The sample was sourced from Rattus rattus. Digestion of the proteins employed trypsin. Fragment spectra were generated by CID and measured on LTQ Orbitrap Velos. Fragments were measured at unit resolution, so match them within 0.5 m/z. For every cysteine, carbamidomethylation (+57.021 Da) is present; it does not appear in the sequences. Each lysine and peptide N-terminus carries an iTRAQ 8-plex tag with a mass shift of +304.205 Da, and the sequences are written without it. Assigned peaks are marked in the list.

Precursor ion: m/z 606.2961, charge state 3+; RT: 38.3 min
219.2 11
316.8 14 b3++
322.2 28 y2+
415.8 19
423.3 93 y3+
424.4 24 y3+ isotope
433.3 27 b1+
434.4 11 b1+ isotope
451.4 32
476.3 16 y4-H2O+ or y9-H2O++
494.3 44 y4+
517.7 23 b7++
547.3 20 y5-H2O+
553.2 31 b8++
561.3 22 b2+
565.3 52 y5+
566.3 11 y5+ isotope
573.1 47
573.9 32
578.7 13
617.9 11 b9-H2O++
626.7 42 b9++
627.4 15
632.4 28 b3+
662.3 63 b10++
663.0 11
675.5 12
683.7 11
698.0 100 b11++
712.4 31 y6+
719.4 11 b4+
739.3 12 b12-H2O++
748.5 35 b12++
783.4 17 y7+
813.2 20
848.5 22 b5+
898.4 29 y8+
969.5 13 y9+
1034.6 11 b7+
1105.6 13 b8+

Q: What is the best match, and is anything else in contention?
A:
* QQASEADAM[Oxidation]AATFR	0.99